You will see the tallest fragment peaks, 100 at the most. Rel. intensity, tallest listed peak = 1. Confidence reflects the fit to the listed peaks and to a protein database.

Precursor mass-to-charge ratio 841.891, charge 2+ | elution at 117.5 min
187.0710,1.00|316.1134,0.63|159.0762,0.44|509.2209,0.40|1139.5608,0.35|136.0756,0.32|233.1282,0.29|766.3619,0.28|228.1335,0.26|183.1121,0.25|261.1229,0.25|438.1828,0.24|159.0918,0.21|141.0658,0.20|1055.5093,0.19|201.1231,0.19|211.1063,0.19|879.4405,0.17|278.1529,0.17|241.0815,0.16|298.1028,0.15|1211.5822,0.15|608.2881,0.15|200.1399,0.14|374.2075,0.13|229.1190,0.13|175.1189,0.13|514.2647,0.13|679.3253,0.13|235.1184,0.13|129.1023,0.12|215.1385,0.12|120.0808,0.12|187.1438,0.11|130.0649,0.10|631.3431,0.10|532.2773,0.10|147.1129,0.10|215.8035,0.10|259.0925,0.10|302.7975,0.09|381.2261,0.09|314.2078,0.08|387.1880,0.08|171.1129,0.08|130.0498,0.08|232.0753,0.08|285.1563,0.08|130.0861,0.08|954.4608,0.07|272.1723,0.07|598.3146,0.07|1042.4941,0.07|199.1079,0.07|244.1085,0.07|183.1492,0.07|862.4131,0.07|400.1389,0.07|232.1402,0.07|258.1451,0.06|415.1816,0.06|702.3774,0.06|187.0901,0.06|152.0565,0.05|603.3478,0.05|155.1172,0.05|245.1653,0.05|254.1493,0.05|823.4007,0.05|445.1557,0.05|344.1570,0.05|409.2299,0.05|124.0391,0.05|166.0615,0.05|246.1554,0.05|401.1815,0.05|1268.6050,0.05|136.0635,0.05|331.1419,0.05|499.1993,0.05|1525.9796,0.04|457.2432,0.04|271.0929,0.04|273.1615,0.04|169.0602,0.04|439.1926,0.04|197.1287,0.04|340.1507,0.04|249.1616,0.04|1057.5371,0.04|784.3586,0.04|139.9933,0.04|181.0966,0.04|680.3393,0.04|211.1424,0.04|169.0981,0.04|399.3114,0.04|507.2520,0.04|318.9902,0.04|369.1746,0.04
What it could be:
  GEEVEPYLSAVAC(cam)MK (99%)
Modified residues: carbamidomethylation on C13 | Molecular formula: C72H115N17O25S2 | Share of listed intensity explained: 58% | Cleavages seen: 12 of 14 | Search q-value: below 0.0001 | Protein's organism: Proteus mirabilis | Precursor neutral mass: 1681.767 Da
What each peak is: y1-18 (129.1023), y1-17 (130.0861), Imm-Y (136.0756), y1 (147.1129), a2 (159.0762), b2-18 (169.0602), int. AV (171.1129), int. LS-18 (183.1121), b2 (187.0710), int. LS (201.1231), int. EV-18 (211.1063), int. EV (229.1190), int. AC(cam) (232.0753), int. EE-18 (241.0815), int. SAV (258.1451), int. EE (259.0925), y2-17 (261.1229), y2 (278.1529), b3-18 (298.1028), b3 (316.1134), int. VAC(cam) (331.1419), int. PYL (374.2075), a4 (387.1880), b4 (415.1816), y3 (438.1828), y4 (509.2209), int. PYLSA (532.2773), y5 (608.2881), int. PYLSAV (631.3431), y6 (679.3253), y7 (766.3619), y8-17 (862.4131), y8 (879.4405), y10 (1139.5608), y11 (1268.6050)

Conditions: The study covers Candida albicans and Proteus mirabilis HI4320. The protease used was trypsin. The peptides were measured on Q Exactive HF.